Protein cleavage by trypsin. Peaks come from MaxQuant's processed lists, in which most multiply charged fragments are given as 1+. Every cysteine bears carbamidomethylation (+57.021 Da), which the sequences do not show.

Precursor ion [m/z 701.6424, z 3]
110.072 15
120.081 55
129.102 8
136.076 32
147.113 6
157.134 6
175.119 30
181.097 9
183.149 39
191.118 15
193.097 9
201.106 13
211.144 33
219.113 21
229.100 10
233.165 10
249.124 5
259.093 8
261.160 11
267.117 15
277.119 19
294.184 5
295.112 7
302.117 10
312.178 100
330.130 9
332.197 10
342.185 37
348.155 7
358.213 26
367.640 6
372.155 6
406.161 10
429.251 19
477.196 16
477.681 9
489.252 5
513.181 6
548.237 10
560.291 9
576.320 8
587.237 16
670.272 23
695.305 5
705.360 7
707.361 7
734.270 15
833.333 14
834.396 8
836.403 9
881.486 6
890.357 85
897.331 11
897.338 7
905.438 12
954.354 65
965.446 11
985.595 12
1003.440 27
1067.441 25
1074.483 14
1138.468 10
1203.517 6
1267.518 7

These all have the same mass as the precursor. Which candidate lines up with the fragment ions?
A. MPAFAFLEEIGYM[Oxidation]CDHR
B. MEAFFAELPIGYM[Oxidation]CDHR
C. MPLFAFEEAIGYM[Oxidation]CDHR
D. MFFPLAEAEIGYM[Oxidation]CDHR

Which one? C, MPLFAFEEAIGYM[Oxidation]CDHR. Ion matches (b and y): 10 for A, 9 for B, 18 for C and 12 for D.

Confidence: 98%
Peaks accounted for: 175.119 [y1+], 312.178 [y2+], 587.237 [y4+], 734.270 [y5+], 367.640 [y5++], 897.331 [y6+], 954.354 [y7+], 477.681 [y7++], 1067.441 [y8+], 1138.468 [y9+], 1267.518 [y10+], 229.100 [b2+], 342.185 [b3+], 489.252 [b4+], 560.291 [b5+], 707.361 [b6+], 836.403 [b7+], 965.446 [b8+], 670.272 [y5-CH4SO+], 833.333 [y6-CH4SO+], 890.357 [y7-CH4SO+], 1003.440 [y8-CH4SO+], 1074.483 [y9-CH4SO+], 1203.517 [y10-CH4SO+], 201.106 [a2+], 183.149 [int PL-CO], 191.118 [int FA-CO], 211.144 [int PL], 219.113 [int FA], 233.165 [int LF-CO], 249.124 [int FE-CO], 259.093 [int EE], 261.160 [int LF], 277.119 [int FE], 330.130 [int EEA], 332.197 [int LFA], 348.155 [int AFE], 358.213 [int PLF], 406.161 [int FEE], 429.251 [int PLFA], 477.196 [int AFEE], 576.320 [int PLFAF], 705.360 [int PLFAFE], 110.072 [imm H], 120.081 [imm F], 136.076 [imm Y]